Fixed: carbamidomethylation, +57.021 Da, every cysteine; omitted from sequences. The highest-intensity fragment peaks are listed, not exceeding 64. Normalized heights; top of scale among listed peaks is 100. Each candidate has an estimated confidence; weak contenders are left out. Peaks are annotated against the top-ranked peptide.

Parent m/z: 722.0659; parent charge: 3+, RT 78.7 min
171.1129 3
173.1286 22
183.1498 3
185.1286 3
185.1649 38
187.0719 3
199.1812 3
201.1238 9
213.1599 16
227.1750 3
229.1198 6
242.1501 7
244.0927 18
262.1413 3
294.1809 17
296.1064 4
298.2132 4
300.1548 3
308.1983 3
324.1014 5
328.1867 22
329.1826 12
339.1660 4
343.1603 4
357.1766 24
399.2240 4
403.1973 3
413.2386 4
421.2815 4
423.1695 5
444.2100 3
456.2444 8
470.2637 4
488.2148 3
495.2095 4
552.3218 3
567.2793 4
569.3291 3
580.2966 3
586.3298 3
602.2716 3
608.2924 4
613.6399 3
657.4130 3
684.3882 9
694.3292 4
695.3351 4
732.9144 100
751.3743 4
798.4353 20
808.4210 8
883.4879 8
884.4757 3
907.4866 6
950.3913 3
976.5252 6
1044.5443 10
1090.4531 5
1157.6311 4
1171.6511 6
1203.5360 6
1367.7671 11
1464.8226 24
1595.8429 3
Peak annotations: {"y2 +FK": 294.1809, "y5 +TGD": 567.2793, "y6 +Q": 695.3351, "y7 +L": 808.4210, "y8 +V": 907.4866, "y9 +H": 1044.5443, "y10 +L": 1157.6311, "y12 +PL": 1367.7671, "y12^2+": 684.3882, "y13 +P": 1464.8226, "y13^2+": 732.9144, "y14^2+ +M": 798.4353, "y16^2+ +GI": 883.4879, "y18^2+ +DA": 976.5252, "b2 +VL": 213.1599, "b3 +D": 328.1867, "b4 +A": 399.2240, "b5 +G": 456.2444, "b6 +I": 569.3291, "y6-H2O^2+": 339.1660, "a2": 185.1649, "internal-GI": 171.1129, "internal-DA": 187.0719, "internal-LL-CO": 199.1812, "internal-LD-CO": 201.1238, "internal-LL": 227.1750, "internal-LD": 229.1198, "internal-LQ": 242.1501, "internal-DAG": 244.0927, "internal-LDA": 300.1548, "internal-PPL": 308.1983, "internal-LDAG": 357.1766, "internal-PPLL": 421.2815, "internal-PPLLHV": 657.4130}
Peptide: VLDAGIMPPLLHVLQTGDFK, near certain, 99%
Formula: C100H162N24O27S
Precursor error: -0.2 ppm
Cleavages seen: 14 of 19
Protein match: Importin subunit alpha (PSYICH_LOCUS3533, A0A9P0CNH0)
Residues whose order the peaks leave open: V1-L2, P9-L10, T16-D18, F19-K20

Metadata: organism=Psylliodes chrysocephalus. Digestion: trypsin. Instrument used: Q Exactive. Fragmentation used: HCD.